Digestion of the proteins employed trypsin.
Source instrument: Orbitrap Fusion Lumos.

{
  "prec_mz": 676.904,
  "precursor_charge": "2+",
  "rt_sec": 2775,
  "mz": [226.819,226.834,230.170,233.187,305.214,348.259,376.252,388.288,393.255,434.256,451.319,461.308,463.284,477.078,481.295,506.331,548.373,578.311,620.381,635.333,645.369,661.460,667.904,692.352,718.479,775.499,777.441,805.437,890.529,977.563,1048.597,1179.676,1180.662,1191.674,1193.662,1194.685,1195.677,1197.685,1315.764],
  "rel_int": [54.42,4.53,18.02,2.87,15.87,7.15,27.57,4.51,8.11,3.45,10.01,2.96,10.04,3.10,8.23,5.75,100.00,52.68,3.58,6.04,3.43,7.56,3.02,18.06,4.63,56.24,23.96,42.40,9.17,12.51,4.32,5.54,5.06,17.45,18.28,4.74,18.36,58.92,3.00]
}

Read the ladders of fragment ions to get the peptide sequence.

For precursor m/z 676.904 and charge 2+: neutral mass 1351.793 Da.

Beginning at water plus a proton (19.018), read the y ions from the C-terminus:
y1 451.319: +432.301 = K(+304.21)
y2 548.373: +97.054 = P
y3 661.460: +113.087 = L/I
y4 718.479: +57.019 = G
y5 775.499: +57.020 = G
y6 890.529: +115.030 = possibly D
y7 977.563: +87.034 = S
Last y ion to MH+: 375.24 = A with the terminal +304.21

Starting from a proton (1.007), the b series reads from the N-terminus:
b1 376.252: +375.245 = A with the terminal +304.21
b2 463.284: +87.032 = S
b3 578.311: +115.027 = possibly D
b4 635.333: +57.022 = G
b5 692.352: +57.019 = G
b6 805.437: +113.085 = L/I
The whole peptide (MH+ - H2O) lies 529.35 above the last b ion, matching a gap that fits K(+304.21) + P (order open)

From these steps alone: (+304.21)-AS[115.027 Da]GGLPK(+304.21). I and L are not distinguished.

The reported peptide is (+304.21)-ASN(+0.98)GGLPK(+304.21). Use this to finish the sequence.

115.027 = N(+0.98) (calculated 115.027)
Whole peptide: calculated 1351.796 Da, measured 1351.793.

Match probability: 99%
Peak annotations: 548.37 is y2, 775.50 is y5, 578.31 is b3, 805.44 is b6, 376.25 is b1, 777.44 is a6, 692.35 is b5, 305.21 is tag ion, 977.56 is y7, 463.28 is b2, 451.32 is y1, 890.53 is y6, 661.46 is y3, 348.26 is a1, 635.33 is b4, 718.48 is y4, 667.90 is p-H2O++